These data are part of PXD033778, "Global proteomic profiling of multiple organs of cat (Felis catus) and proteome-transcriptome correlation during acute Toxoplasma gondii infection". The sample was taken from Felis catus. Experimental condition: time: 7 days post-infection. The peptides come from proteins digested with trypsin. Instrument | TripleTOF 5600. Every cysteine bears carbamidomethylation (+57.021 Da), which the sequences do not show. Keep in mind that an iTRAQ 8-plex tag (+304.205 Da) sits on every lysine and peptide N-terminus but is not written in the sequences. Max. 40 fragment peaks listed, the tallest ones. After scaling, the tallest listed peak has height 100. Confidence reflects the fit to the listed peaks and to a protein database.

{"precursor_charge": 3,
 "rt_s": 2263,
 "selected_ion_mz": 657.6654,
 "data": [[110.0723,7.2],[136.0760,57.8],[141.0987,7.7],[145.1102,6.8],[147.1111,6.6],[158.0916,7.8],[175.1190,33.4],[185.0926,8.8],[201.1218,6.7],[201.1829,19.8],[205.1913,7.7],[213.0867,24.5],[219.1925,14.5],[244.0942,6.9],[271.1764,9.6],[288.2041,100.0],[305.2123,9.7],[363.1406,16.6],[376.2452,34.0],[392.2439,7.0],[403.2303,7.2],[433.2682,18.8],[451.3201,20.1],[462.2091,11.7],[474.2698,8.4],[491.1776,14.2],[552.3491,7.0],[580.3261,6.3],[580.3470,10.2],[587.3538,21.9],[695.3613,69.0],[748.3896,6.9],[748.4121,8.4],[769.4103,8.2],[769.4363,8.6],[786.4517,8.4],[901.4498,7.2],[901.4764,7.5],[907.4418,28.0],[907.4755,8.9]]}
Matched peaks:
* 288.2041 = y2+
* 695.3613 = b4+
* 136.0760 = imm. Y
* 376.2452 = b1+
* 175.1190 = y1+
* 907.4418 = b6+
* 213.0867 = int(DP)
* 587.3538 = y5+
* 433.2682 = b2+
* 491.1776 = int(DPDY)
* 580.3470 = b3+
* 305.2123 = whole tag
* 271.1764 = y2-NH3+
* 185.0926 = int(DP-CO)
* 474.2698 = y4+
* 786.4517 = y7+
* 769.4103 = y7-NH3+
* 158.0916 = y1-NH3+
* 901.4764 = y8+
* 403.2303 = y3+
* 552.3491 = a3+
* 244.0942 = int(DQ)
Peptide matches: {"AGFDPDYDQALADIR": "99%"}
Elemental formula: C80[13C]7H131N22[15N]O29
Precursor mass error: +2.8 ppm
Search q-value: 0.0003
Protein's organism: Felis catus
Measured neutral mass: 1969.974 Da